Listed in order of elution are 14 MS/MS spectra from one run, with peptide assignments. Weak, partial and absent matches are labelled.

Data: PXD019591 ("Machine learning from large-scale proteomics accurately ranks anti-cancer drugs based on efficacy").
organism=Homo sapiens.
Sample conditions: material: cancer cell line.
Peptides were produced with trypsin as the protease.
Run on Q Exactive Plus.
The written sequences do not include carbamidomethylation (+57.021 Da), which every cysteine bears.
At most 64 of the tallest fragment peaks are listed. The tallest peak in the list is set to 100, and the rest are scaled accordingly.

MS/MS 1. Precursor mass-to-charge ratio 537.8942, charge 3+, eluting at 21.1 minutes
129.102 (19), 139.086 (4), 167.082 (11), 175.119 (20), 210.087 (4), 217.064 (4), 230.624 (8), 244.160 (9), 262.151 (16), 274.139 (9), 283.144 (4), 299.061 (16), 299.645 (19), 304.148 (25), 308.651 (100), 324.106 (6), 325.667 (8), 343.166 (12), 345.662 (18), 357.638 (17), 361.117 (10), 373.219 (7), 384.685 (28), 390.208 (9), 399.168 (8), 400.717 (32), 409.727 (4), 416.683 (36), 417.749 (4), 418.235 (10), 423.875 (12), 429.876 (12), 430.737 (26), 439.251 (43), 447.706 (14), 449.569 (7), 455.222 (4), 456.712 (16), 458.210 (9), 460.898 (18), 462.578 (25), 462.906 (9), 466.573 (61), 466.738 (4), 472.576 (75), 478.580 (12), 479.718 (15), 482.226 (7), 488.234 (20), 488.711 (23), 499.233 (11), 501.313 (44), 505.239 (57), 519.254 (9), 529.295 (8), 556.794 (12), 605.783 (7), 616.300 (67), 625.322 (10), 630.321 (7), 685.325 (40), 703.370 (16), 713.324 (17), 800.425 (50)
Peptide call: S[+79.9663]PHRSS[+79.9663]PSDTRPK - 0.90; alternatively S[+79.9663]PHRS[+79.9663]SPSDTRPK - 0.10
Too few site-determining ions to place the modification firmly.
Precursor error: +0.3 ppm
Matched intensity: 24%
Species: Homo sapiens
Precursor neutral mass: 1610.661 Da
Order taken from the database: P2-H3, R4-S6, S8-D9, T10-K13
Peak assignments for the first candidate: 129.102 (y1-H2O), 167.082 (b2-H3PO4), 230.624 (b4-H3PO4++), 274.139 (b5-H3PO4++), 357.638 (b6-H3PO4++), 400.717 (y7++), 482.226 (y12+++), 501.313 (y4), 505.239 (p-H3PO4+++), 556.794 (y10-H3PO4++), 605.783 (y10++), 625.322 (y11-H3PO4++), 703.370 (y6), 800.425 (y7)

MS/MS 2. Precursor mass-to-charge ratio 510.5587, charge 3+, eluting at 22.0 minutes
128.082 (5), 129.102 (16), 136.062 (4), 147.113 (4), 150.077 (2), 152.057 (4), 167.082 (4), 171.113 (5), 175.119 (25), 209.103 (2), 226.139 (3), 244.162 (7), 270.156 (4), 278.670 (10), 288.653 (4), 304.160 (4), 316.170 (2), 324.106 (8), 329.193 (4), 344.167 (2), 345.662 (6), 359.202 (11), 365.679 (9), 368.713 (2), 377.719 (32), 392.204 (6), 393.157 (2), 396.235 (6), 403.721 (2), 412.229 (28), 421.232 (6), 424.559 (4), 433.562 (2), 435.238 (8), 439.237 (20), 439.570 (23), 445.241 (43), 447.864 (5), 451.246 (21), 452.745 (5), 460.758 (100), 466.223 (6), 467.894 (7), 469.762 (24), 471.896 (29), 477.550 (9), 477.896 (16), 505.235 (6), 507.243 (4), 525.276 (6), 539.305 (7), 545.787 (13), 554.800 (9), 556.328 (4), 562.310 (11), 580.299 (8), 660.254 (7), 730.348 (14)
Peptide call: RS[+79.9663]PTSS[+79.9663]PTPQRR - 0.75; alternatively RS[+79.9663]PTS[+79.9663]SPTPQRR - 0.15; alternatively RS[+79.9663]PT[+79.9663]SSPTPQRR - 0.05
Too few site-determining ions to place the modification firmly.
Species: Homo sapiens
Precursor neutral mass: 1528.654 Da
Peak assignments for the first candidate: 175.119 (y1), 270.156 (y4-NH3++), 278.670 (y4++), 324.106 (b2), 329.193 (y5++), 368.713 (y6-H2O++), 377.719 (y6++), 412.229 (y7-H3PO4++), 477.896 (p-H3PO4+++), 539.305 (y4-NH3), 554.800 (y10-H3PO4++), 556.328 (y4)

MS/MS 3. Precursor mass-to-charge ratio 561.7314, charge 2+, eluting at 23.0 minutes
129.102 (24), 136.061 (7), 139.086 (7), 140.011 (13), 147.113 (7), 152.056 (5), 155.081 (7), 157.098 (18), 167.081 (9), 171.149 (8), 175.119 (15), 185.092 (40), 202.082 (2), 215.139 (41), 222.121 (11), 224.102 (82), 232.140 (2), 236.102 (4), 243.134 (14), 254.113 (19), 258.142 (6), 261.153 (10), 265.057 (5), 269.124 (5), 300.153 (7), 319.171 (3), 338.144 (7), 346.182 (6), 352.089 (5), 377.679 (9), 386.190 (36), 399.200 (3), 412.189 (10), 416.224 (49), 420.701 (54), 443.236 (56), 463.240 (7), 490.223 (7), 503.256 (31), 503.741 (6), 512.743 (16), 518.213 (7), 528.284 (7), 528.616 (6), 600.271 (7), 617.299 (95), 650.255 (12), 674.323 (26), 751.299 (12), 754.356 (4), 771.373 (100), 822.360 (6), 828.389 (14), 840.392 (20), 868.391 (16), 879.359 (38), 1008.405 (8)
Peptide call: SPS[+79.9663]PGNSPSGR - 0.99
Precursor error: -1.8 ppm
Matched intensity: 56%
Species: Homo sapiens
Precursor neutral mass: 1121.448 Da
Order taken from the database: none
Peak assignments: 155.081 (internal PG), 157.098 (a2), 167.081 (b2-H2O), 175.119 (y1), 185.092 (b2), 202.082 (internal NS), 232.140 (y2), 254.113 (b3-H3PO4), 265.057 (internal PS[+79.9663]), 269.124 (internal PGN), 319.171 (y3), 352.089 (b3), 377.679 (y8-NH3++), 386.190 (y8++), 399.200 (y4-NH3), 416.224 (y4), 420.701 (y9-H3PO4++), 503.256 (y5), 512.743 (p-H3PO4++), 518.213 (y10++), 600.271 (y6-NH3), 617.299 (y6), 674.323 (y7), 771.373 (y8), 840.392 (y9-H3PO4)

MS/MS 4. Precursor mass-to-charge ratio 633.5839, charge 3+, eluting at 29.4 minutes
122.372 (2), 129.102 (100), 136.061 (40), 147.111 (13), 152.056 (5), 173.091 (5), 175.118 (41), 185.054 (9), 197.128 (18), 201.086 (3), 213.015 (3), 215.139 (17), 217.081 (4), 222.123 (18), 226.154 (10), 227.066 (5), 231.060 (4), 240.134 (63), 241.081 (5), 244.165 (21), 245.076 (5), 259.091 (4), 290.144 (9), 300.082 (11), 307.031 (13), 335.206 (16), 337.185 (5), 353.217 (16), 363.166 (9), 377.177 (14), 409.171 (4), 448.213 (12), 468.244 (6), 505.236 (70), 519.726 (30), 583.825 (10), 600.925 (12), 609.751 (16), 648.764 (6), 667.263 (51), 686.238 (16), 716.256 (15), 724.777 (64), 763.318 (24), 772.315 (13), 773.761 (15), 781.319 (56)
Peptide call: [-17.0265]-QKIDDRDS[+79.9663]DEEGASDR - 0.99
Precursor error: -1.5 ppm
Matched intensity: 64%
Species: Homo sapiens
Precursor neutral mass: 1897.730 Da
Order taken from the database: Q1-K2, D5-D9
Peak assignments: 175.118 (y1), 217.081 (internal DE-CO), 222.123 (b2-H2O), 227.066 (internal DE-H2O), 231.060 (internal DD), 240.134 (b2), 241.081 (internal EE-H2O), 245.076 (internal DE), 259.091 (internal EE), 290.144 (y2), 335.206 (b3-H2O), 353.217 (b3), 377.177 (y3), 448.213 (y4), 468.244 (b4), 505.236 (y5), 519.726 (b9-H3PO4++), 600.925 (p-H3PO4+++), 609.751 (y11-H3PO4++), 648.764 (b11-H3PO4++), 667.263 (y12-H3PO4++), 716.256 (y12++), 724.777 (y13-H3PO4++), 763.318 (y7), 773.761 (y13++), 781.319 (y14-H3PO4++)

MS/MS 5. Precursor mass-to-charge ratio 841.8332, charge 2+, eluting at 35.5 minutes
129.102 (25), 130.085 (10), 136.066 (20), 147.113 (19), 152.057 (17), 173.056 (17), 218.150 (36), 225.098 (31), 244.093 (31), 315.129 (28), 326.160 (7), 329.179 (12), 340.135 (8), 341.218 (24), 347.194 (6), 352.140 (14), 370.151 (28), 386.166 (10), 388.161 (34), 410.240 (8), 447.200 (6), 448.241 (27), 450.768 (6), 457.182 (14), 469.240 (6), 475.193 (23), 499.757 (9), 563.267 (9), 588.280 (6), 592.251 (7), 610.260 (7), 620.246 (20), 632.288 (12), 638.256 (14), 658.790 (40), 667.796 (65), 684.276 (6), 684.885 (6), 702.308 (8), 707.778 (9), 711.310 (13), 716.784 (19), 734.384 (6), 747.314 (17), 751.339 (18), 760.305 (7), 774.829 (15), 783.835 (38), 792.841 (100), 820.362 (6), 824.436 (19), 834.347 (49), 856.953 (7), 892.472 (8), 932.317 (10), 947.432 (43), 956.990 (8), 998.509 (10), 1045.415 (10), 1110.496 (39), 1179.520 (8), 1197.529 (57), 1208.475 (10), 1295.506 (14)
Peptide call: YSHSYLSDS[+79.9663]DTEAK - 0.95
Precursor error: +0.6 ppm
Matched intensity: 68%
Species: Homo sapiens
Precursor neutral mass: 1681.652 Da
Order taken from the database: S7-S9
Peak assignments: 129.102 (y1-H2O), 130.085 (y1-NH3), 147.113 (y1), 218.150 (y2), 225.098 (internal SH), 329.179 (y3-H2O), 347.194 (y3), 370.151 (b3-H2O), 388.161 (b3), 447.200 (a4), 448.241 (y4), 457.182 (b4-H2O), 475.193 (b4), 563.267 (y5), 610.260 (a5), 620.246 (b5-H2O), 632.288 (y6-H3PO4), 638.256 (b5), 667.796 (y12-H3PO4++), 684.276 (b12-H3PO4++), 707.778 (y12-H2O++), 711.310 (y13-H3PO4++), 716.784 (y12++), 747.314 (y7-H3PO4), 751.339 (b6), 760.305 (y13++), 792.841 (p-H3PO4++), 820.362 (b7-H2O), 834.347 (y8-H3PO4), 932.317 (y8), 947.432 (y9-H3PO4), 1045.415 (y9), 1110.496 (y10-H3PO4), 1197.529 (y11-H3PO4), 1208.475 (y10), 1295.506 (y11)

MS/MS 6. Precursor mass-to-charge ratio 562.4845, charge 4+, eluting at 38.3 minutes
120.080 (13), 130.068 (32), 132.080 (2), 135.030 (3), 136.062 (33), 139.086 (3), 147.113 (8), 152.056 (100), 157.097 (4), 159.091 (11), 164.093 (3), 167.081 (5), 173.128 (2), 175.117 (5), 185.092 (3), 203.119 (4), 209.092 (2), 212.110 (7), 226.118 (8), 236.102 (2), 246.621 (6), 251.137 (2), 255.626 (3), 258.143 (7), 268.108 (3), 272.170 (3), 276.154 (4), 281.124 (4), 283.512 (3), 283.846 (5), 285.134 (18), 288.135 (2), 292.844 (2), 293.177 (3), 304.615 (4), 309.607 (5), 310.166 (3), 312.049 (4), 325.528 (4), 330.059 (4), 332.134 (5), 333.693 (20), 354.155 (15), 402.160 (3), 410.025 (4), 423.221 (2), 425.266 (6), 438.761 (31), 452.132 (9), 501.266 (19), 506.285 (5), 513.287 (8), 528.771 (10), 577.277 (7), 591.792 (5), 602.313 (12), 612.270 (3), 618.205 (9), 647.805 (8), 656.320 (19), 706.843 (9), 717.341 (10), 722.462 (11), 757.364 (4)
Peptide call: FHS[+79.9663]PSTTWS[+79.9663]PNKDTPQEK - 0.98
Precursor error: +0.3 ppm
Matched intensity: 38%
Species: Homo sapiens
Precursor neutral mass: 2245.909 Da
Order taken from the database: F1-H2, P4-W8, P10-N11, P15-Q16
Peak assignments: 120.080 (immonium F), 130.068 (y2-NH3++), 147.113 (y1), 159.091 (immonium W), 251.137 (y4++), 258.143 (y2-H2O), 276.154 (y2), 285.134 (b2), 309.607 (b5-H2O++), 354.155 (b3-H3PO4), 423.221 (y7++), 452.132 (b3), 501.266 (y4), 528.771 (y9++), 602.313 (y5), 612.270 (y10++), 618.205 (b5-H2O), 656.320 (y11-H3PO4++), 706.843 (y12-H3PO4++), 717.341 (y6), 757.364 (y13-H3PO4++)

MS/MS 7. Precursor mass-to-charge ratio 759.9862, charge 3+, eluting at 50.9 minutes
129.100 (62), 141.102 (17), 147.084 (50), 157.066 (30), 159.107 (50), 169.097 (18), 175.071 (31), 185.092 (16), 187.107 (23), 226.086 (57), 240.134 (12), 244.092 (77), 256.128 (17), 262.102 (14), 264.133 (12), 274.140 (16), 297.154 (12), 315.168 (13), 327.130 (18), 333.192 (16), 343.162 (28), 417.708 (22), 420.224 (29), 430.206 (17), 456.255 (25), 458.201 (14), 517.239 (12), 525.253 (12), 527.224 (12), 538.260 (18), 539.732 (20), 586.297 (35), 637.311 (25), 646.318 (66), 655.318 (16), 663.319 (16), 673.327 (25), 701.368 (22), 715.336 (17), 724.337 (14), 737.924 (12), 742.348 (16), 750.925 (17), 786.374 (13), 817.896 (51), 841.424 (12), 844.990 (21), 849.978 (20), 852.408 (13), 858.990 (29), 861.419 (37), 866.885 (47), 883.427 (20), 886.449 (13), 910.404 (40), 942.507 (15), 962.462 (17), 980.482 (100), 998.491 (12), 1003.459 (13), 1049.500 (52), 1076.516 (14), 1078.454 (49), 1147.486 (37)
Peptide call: SSSVSPSSWKS[+79.9663]PPAS[+79.9663]PESWK - 0.85; alternatively SSSVSPS[+79.9663]SWKSPPAS[+79.9663]PESWK - 0.05; alternatively SSSVSPSS[+79.9663]WKSPPAS[+79.9663]PESWK - 0.05
Too few site-determining ions to place the modification firmly.
Precursor error: -1.1 ppm
Matched intensity: 45%
Species: Homo sapiens
Precursor neutral mass: 2276.937 Da
Order taken from the database: V4-S11, P12-S15, P16-E17, W19-K20
Peak assignments for the first candidate: 129.100 (y1-H2O), 175.071 (b2), 244.092 (b3-H2O), 256.128 (internal SSV-H2O), 262.102 (b3), 274.140 (internal SSV), 333.192 (y2), 343.162 (b4-H2O), 420.224 (y3), 458.201 (internal PSSW), 539.732 (y9++), 586.297 (internal PSSWK), 646.318 (y5), 715.336 (y6-H3PO4), 786.374 (y7-H3PO4), 866.885 (y15-H3PO4++), 883.427 (y8-H3PO4), 910.404 (y16-H3PO4++), 980.482 (y9-H3PO4), 1003.459 (y18-H3PO4++), 1078.454 (y9), 1147.486 (y10-H3PO4)

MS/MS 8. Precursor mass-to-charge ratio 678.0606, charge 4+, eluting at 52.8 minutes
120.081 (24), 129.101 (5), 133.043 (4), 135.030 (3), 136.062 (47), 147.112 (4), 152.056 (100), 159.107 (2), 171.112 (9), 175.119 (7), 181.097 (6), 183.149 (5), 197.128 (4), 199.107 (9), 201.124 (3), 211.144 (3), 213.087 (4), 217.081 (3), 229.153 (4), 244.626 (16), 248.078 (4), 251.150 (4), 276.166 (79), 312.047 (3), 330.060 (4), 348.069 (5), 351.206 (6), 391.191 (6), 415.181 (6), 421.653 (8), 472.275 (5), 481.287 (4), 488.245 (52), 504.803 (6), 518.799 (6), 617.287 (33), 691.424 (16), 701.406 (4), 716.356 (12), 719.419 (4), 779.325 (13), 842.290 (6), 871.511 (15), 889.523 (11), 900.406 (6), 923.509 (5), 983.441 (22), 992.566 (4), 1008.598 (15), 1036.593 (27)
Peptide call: LGPGRPLPTFPTSECTS[+79.9663]DVEPDTR - 0.70; alternatively LGPGRPLPTFPTS[+79.9663]ECTSDVEPDTR - 0.10; alternatively LGPGRPLPTFPTSECT[+79.9663]SDVEPDTR - 0.10
Too few site-determining ions to place the modification firmly.
Species: Homo sapiens
Precursor neutral mass: 2708.213 Da
Peak assignments for the first candidate: 120.081 (immonium F), 133.043 (immonium C(cam)), 171.112 (b2), 175.119 (y1), 181.097 (internal PT-H2O), 183.149 (internal PL-CO), 199.107 (internal PT), 211.144 (internal PL), 213.087 (internal PD), 217.081 (internal SE), 244.626 (y4++), 276.166 (y2), 391.191 (y3), 415.181 (internal PTSE), 481.287 (b5), 488.245 (y4), 518.799 (b10++), 617.287 (y5), 691.424 (b7), 716.356 (y6), 871.511 (b9-H2O), 889.523 (b9), 900.406 (y8-H3PO4), 1008.598 (a10), 1036.593 (b10)

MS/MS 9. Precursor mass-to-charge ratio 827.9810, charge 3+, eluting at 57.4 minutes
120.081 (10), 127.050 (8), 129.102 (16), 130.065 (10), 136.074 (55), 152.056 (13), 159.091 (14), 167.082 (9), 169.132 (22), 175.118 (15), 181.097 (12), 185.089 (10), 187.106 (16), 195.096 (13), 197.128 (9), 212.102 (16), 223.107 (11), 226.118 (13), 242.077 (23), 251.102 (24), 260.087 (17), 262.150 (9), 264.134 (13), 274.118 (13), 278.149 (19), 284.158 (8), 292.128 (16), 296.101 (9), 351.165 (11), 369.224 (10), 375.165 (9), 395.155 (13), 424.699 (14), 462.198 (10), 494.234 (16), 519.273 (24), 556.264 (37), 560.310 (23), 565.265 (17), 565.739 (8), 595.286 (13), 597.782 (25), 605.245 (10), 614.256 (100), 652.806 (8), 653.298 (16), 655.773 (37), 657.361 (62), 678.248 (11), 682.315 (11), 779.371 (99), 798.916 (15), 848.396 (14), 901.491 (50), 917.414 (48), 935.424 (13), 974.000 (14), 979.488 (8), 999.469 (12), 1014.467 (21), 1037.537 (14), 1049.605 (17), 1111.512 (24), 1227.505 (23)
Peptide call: GSDYSWSYQT[+79.9663]PPSS[+79.9663]PSTTMSR - 0.70; alternatively GSDYSWS[+79.9663]YQTPPSS[+79.9663]PSTTMSR - 0.15; alternatively GSDYS[+79.9663]WSYQTPPSS[+79.9663]PSTTMSR - 0.10
Too few site-determining ions to place the modification firmly.
Species: Homo sapiens
Precursor neutral mass: 2480.921 Da
Peak assignments for the first candidate: 127.050 (b2-H2O), 136.074 (immonium Y), 159.091 (immonium W), 175.118 (y1), 223.107 (internal YS-CO), 242.077 (b3-H2O), 251.102 (internal YS), 260.087 (b3), 262.150 (y2), 264.134 (internal YQ-CO), 274.118 (internal SW), 292.128 (internal YQ), 424.699 (y8-H3PO4++), 494.234 (y4), 565.265 (y11-H3PO4++), 595.286 (y5), 605.245 (y11-H2O++), 614.256 (y11++), 655.773 (y12-H3PO4++), 678.248 (b6-H2O), 682.315 (y6), 779.371 (y7), 848.396 (y8-H3PO4), 935.424 (y9-H3PO4), 1227.505 (y11)

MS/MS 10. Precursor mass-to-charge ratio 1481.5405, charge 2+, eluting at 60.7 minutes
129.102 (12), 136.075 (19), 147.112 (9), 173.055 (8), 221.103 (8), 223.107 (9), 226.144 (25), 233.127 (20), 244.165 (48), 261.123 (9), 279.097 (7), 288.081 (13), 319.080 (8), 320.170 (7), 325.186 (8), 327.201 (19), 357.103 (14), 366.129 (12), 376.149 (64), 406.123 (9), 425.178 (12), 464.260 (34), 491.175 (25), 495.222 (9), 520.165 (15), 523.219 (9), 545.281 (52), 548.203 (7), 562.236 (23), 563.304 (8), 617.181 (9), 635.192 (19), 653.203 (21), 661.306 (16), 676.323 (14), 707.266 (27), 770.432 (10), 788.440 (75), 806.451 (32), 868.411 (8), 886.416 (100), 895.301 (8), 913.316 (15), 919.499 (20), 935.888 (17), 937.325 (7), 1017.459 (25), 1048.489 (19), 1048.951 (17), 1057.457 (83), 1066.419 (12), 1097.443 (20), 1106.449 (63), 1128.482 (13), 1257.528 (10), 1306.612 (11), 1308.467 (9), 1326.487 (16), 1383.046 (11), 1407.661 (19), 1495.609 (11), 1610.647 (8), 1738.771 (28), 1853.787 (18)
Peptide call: DGDSYDPYDFS[+79.9663]DTEEEMPQVHT[+79.9663]PK - 0.85; alternatively DGDSYDPY[+79.9663]DFSDTEEEMPQVHT[+79.9663]PK - 0.10
Too few site-determining ions to place the modification firmly.
Precursor error: +1.7 ppm
Matched intensity: 60%
Species: Homo sapiens
Precursor neutral mass: 2961.066 Da
Order taken from the database: D1-G2, S4-D6, P7-Y8, D9-E16, P18-Q19
Peak assignments for the first candidate: 129.102 (y1-H2O), 136.075 (immonium Y), 147.112 (y1), 173.055 (b2), 233.127 (internal PY-CO), 244.165 (y2), 261.123 (internal PY), 279.097 (internal YD), 288.081 (b3), 319.080 (internal HT[+79.9663]), 325.186 (internal PQV), 327.201 (y3-H3PO4), 357.103 (b4-H2O), 366.129 (internal DSY), 376.149 (internal YDP), 425.178 (y3), 464.260 (y4-H3PO4), 491.175 (internal DPYD), 520.165 (b5-H2O), 523.219 (internal PYDF), 562.236 (y4), 635.192 (b6-H2O), 653.203 (b6), 661.306 (y5), 788.440 (y7-H3PO4), 868.411 (y7-H2O), 886.416 (y7), 895.301 (b8-H2O), 913.316 (b8), 1017.459 (y8), 1106.449 (y18-H3PO4++), 1128.482 (y9-H2O), 1257.528 (y10-H2O), 1306.612 (y11-H3PO4), 1407.661 (y12-H3PO4)

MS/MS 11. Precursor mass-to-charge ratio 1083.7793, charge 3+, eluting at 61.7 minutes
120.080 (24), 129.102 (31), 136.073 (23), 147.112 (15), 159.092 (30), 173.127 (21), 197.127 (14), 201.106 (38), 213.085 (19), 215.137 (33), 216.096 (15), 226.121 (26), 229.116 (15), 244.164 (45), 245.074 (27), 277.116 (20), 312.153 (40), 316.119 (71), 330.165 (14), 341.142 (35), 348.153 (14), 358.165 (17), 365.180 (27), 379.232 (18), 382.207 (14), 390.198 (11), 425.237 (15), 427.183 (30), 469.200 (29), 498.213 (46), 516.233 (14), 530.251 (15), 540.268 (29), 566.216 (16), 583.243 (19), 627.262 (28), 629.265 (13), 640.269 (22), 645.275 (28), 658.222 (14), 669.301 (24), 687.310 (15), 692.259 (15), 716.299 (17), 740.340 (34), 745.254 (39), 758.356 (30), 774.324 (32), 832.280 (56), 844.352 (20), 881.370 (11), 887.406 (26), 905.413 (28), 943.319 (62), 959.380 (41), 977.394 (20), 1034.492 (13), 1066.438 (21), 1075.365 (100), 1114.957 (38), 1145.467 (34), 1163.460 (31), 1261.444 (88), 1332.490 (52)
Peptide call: ELSLDEAFPDQQNGSATNAWDQSSCSS[+79.9663]PK - 0.75; alternatively ELSLDEAFPDQQNGSATNAWDQSSCS[+79.9663]SPK - 0.15
Too few site-determining ions to place the modification firmly.
Species: Homo sapiens
Precursor neutral mass: 3248.316 Da
Peak assignments for the first candidate: 120.080 (immonium F), 129.102 (y1-H2O), 147.112 (y1), 159.092 (immonium W), 213.085 (internal PD), 215.137 (a2), 216.096 (internal TN), 229.116 (internal LD), 244.164 (y2), 245.074 (internal DE), 312.153 (b3-H2O), 330.165 (b3), 341.142 (internal PDQ), 348.153 (internal EAF), 425.237 (b4-H2O), 469.200 (internal PDQQ), 540.268 (b5-H2O), 583.243 (internal PDQQN), 658.222 (y5), 669.301 (b6-H2O), 687.310 (b6), 740.340 (b7-H2O), 745.254 (y6), 758.356 (b7), 832.280 (y7), 887.406 (b8-H2O), 905.413 (b8), 943.319 (y8-NH3), 977.394 (y9-H3PO4), 1075.365 (y9), 1163.460 (y10-H3PO4), 1261.444 (y10), 1332.490 (y11)

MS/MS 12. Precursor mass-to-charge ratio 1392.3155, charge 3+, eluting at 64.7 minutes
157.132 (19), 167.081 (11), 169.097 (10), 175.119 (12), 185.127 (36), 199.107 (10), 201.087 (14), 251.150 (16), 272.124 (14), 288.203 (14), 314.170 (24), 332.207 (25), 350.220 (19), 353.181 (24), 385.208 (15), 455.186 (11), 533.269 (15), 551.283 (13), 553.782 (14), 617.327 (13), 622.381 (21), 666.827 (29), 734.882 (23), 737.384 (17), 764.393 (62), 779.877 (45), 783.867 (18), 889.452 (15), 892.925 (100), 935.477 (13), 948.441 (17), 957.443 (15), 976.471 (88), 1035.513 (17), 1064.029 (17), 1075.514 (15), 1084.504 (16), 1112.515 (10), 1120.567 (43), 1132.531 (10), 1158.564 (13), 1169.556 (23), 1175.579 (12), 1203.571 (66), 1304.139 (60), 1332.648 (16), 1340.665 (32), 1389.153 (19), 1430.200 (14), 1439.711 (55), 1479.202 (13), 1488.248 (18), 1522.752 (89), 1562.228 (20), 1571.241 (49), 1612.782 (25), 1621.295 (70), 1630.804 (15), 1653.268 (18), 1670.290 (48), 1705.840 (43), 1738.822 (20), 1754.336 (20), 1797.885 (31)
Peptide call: LAEAPS[+79.9663]PAPTPSPTPVEDLGPQTSTSPGRLS[+79.9663]PDFAEELR - 0.50; alternatively LAEAPSPAPTPS[+79.9663]PTPVEDLGPQTSTSPGRLS[+79.9663]PDFAEELR - 0.30; alternatively LAEAPSPAPTPSPT[+79.9663]PVEDLGPQTSTSPGRLS[+79.9663]PDFAEELR - 0.05; alternatively LAEAPSPAPT[+79.9663]PSPTPVEDLGPQTSTSPGRLS[+79.9663]PDFAEELR - 0.05
Too few site-determining ions to place the modification firmly.
Precursor neutral mass: 4173.925 Da
Peak assignments for the first candidate: 157.132 (a2), 175.119 (y1), 185.127 (b2), 272.124 (internal AEA), 288.203 (y2), 314.170 (b3), 385.208 (b4), 551.283 (b6-H3PO4), 617.327 (y5), 734.882 (y13-H3PO4++), 764.393 (y6), 783.867 (y13++), 976.471 (y8), 1035.513 (y19-H3PO4++), 1064.029 (y20-H3PO4++), 1084.504 (y19++), 1120.567 (y21-H3PO4++), 1169.556 (y21++), 1340.665 (y25-H3PO4++), 1439.711 (y27-H3PO4++), 1630.804 (y31-H3PO4++)

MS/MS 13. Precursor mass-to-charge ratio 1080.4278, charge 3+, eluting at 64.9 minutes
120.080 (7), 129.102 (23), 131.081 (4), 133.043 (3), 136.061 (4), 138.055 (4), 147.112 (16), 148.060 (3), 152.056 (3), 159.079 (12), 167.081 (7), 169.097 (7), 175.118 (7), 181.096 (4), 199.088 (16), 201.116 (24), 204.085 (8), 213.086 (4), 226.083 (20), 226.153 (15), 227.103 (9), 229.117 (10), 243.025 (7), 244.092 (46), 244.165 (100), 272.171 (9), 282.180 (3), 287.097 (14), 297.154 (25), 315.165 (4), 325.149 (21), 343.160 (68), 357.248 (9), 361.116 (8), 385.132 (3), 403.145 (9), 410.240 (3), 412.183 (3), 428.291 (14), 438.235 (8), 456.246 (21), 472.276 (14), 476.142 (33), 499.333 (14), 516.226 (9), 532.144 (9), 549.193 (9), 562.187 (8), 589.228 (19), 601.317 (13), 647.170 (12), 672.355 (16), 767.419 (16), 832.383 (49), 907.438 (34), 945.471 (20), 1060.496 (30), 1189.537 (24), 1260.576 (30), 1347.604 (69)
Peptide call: ENVISS[+79.9663]S[+79.9663]PEDSGMGNDISAEDICAEDIPK - 0.35; alternatively ENVISSS[+79.9663]PEDS[+79.9663]GMGNDISAEDICAEDIPK - 0.30; alternatively ENVIS[+79.9663]SS[+79.9663]PEDSGMGNDISAEDICAEDIPK - 0.15; alternatively ENVISS[+79.9663]SPEDS[+79.9663]GMGNDISAEDICAEDIPK - 0.10
Too few site-determining ions to place the modification firmly.
Species: Homo sapiens
Precursor neutral mass: 3238.262 Da
Peak assignments for the first candidate: 129.102 (y1-H2O), 133.043 (immonium C(cam)), 147.112 (y1), 226.083 (b2-H2O), 226.153 (y2-H2O), 227.103 (internal PE), 229.117 (internal DI), 244.092 (b2), 244.165 (y2), 287.097 (internal GND), 315.165 (a3), 325.149 (b3-H2O), 343.160 (b3), 357.248 (y3), 361.116 (internal CAE), 403.145 (internal SAED), 438.235 (b4-H2O), 456.246 (b4), 472.276 (y4), 476.142 (internal CAED), 601.317 (y5), 672.355 (y6), 832.383 (y7), 945.471 (y8), 1060.496 (y9), 1189.537 (y10), 1260.576 (y11), 1347.604 (y12)

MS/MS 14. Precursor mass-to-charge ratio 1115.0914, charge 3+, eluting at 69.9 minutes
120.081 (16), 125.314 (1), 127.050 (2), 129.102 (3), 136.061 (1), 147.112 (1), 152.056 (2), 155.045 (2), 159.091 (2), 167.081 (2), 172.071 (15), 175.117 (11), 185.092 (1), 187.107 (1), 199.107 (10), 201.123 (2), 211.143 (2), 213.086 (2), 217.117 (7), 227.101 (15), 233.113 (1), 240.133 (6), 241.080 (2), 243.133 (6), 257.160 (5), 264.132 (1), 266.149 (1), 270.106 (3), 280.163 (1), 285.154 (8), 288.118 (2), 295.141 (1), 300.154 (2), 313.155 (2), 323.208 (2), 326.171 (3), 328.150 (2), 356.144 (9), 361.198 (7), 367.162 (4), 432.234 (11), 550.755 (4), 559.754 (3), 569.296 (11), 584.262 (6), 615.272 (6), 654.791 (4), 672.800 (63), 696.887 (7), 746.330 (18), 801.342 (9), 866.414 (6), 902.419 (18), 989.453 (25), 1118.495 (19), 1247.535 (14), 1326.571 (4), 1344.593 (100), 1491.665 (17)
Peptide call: GNIETS[+79.9663]S[+79.9663]EDEDDTADLFPEESGFEHAWR - 0.25; alternatively GNIET[+79.9663]SS[+79.9663]EDEDDTADLFPEESGFEHAWR - 0.20; alternatively GNIETS[+79.9663]SEDEDDT[+79.9663]ADLFPEESGFEHAWR - 0.15; alternatively GNIET[+79.9663]SSEDEDDT[+79.9663]ADLFPEESGFEHAWR - 0.10
Too few site-determining ions to place the modification firmly.
Precursor neutral mass: 3342.252 Da
Peak assignments for the first candidate: 120.081 (immonium F), 155.045 (b2-NH3), 159.091 (immonium W), 172.071 (b2), 175.117 (y1), 199.107 (internal PE-CO), 227.101 (internal PE), 243.133 (internal IE), 257.160 (a3), 270.106 (internal DTA-H2O), 285.154 (b3), 288.118 (internal DTA), 300.154 (internal ADL), 356.144 (internal PEE), 361.198 (y2), 432.234 (y3), 550.755 (y9-H2O++), 559.754 (y9++), 569.296 (y4), 584.262 (b6-H3PO4), 615.272 (y10-H2O++), 672.800 (y11++), 746.330 (y12++), 902.419 (y7), 989.453 (y8), 1118.495 (y9), 1247.535 (y10), 1326.571 (y11-H2O), 1344.593 (y11), 1491.665 (y12)